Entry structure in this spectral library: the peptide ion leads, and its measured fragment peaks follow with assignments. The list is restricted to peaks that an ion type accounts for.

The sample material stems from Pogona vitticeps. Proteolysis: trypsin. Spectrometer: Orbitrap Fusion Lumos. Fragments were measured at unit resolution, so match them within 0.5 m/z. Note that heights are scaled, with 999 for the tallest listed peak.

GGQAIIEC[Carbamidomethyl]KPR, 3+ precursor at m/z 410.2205
175.16   440 y1
272.21   762 y2
345.36   455 y5 2+
382.30   359 y3-H2O
400.29   626 y3
404.39   697 precursor-H2O 3+
458.43   713 y7 2+
493.95   999 y8 2+
560.36   586 y4
689.38   850 y5
802.45   815 y6
Assignment confidence: very high, 99%

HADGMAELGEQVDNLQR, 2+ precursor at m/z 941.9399
645.67   54 y5
712.53   122 b7
855.73   38 y7-NH3
872.86   150 y7
882.68   40 b9
1001.78   92 y8
1011.68   71 b10
1041.78   36 y9-NH3
1058.80   554 y9
1139.75   63 b11
1154.80   29 y10-NH3
1171.87   457 y10
1238.81   48 b12
1282.84   69 y11-H2O
1300.87   369 y11
1335.82   34 b13-H2O
1353.81   135 b13
1371.87   566 y12
1467.80   36 b14
1502.90   133 y13
1541.88   43 y14-H2O
1559.90   662 y14
1580.83   33 b15
1674.88   999 y15
1745.83   465 y16
Assignment confidence: very high, 99%

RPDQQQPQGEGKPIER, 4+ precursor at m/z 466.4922
175.14   63 y1
226.18   89 a2
254.21   148 b2
313.29   110 b5 2+
351.18   112 b3-H2O
369.26   153 b3
443.43   211 y8 2+
497.33   195 b4
498.55   311 y9-H2O 2+
507.17   107 y9 2+
514.31   456 y4
556.02   999 y10 2+
611.48   180 b11 2+
625.36   286 b5
642.43   86 y5
699.46   144 y6
753.40   126 b6
885.51   346 y8
1013.57   86 y9
Assignment confidence: very high, 99%

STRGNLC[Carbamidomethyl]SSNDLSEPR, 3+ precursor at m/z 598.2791
272.11   433 y2
301.22   357 y5 2+
488.29   999 y4
516.28   369 b5
539.40   238 b10 2+
601.34   809 y5
629.41   730 b6
653.26   255 b12 2+
698.45   331 y6-H2O
716.42   720 y6
789.43   653 b7
813.46   230 y7-NH3
830.45   606 y7
876.39   297 b8
917.49   429 y8
963.60   218 b9
987.45   271 y9-NH3
1004.58   648 y9
1192.65   251 b11
Assignment confidence: very high, 99%

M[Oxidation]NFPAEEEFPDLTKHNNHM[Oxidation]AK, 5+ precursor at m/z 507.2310
262.11   167 b2
409.27   511 b3
474.98   950 y12 3+
489.30   180 b4-NH3
502.35   165 y4
577.33   197 b5
605.54   246 y10 2+
663.05   343 y11 2+
706.40   110 b6
711.57   999 y12 2+
730.39   81 y6
785.00   187 y13 2+
849.56   104 y14 2+
867.41   139 y7
Assignment confidence: very high, 98%